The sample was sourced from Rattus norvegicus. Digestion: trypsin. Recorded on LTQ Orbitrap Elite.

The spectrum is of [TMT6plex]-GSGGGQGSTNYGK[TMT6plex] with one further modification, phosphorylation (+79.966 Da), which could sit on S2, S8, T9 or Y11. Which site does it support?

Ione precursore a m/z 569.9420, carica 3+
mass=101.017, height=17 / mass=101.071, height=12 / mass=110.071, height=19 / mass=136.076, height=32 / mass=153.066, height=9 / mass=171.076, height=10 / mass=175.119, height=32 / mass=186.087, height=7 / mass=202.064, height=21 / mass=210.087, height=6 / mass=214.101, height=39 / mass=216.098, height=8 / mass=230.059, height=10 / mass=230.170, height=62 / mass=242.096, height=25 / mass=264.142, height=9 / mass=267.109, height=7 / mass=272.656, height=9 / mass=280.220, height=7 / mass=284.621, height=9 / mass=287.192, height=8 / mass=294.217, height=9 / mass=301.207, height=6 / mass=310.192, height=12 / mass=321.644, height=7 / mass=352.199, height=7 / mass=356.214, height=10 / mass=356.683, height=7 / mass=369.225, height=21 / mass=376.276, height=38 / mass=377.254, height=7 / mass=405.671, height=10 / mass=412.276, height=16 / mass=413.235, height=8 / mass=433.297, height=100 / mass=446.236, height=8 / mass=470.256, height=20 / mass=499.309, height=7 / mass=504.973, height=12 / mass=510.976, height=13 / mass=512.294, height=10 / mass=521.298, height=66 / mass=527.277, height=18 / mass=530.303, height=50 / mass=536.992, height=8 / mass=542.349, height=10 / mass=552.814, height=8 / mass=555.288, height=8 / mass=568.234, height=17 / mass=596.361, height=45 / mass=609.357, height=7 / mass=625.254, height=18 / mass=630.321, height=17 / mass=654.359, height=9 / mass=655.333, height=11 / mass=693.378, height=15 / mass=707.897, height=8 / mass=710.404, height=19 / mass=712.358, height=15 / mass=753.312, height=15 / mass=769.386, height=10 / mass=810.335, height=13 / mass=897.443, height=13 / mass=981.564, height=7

Ion(s) b4+ at 568.234, b5+ at 625.254 and b6+ at 753.312: match for S2, no match for S8. Compatible with b4+ at 568.234, b5+ at 625.254 and b6+ at 753.312: S2. Not compatible: T9. ion(s): y3+ at 596.361, b5+ at 625.254 and y4+ at 710.404 | fits: S2 | does not fit: Y11. S2 is the modified position, so the peptide reads [TMT6plex]-GS[Phospho]GGGQGSTNYGK[TMT6plex].

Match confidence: 99%
What each peak is: 376.28 = y1+; 433.30 = y2+; 596.36 = y3+; 710.40 = y4+; 287.19 = b1+; 568.23 = b4+; 625.25 = b5+; 753.31 = b6+; 810.34 = b7+; 693.38 = y4-NH3+; 356.21 = b2-H3PO4+; 413.24 = b3-H3PO4+; 470.26 = b4-H3PO4+; 527.28 = b5-H3PO4+; 655.33 = b6-H3PO4+; 712.36 = b7-H3PO4+; 101.07 = imm Q; 136.08 = imm Y; 230.17 = intact tag